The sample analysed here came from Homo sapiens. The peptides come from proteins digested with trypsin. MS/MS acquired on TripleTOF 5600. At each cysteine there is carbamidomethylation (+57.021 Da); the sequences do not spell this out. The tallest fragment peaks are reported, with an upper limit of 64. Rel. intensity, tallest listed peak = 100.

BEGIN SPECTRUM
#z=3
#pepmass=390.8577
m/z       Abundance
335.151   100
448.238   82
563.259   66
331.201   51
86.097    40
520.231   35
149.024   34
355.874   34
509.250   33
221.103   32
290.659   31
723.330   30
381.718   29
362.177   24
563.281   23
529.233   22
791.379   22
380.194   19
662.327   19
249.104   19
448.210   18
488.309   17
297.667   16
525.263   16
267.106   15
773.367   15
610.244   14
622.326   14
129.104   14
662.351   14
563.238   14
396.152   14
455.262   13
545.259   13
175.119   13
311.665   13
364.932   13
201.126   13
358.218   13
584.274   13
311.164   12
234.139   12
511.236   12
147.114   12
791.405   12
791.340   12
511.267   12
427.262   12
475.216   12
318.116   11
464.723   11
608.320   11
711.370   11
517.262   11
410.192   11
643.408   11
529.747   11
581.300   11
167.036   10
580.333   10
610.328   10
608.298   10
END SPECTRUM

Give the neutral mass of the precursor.
Using (m/z − 1.00728) × 3, the mass is 1169.551 Da.

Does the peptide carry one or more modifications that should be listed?
Negative.

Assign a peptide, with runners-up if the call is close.
LEHEVDLCR (confidence 0.99)

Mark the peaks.
86.10 Imm-L/I, 175.12 y1, 335.15 y2, 362.18 b3-H2O, 380.19 b3, 396.15 int EHE, 448.24 y3, 464.72 y7 2+, 520.23 y8-H2O 2+, 529.23 y8 2+, 545.26 y4-H2O, 563.26 y4, 608.30 b5, 662.33 y5, 723.33 b6, 773.37 y6-H2O, 791.38 y6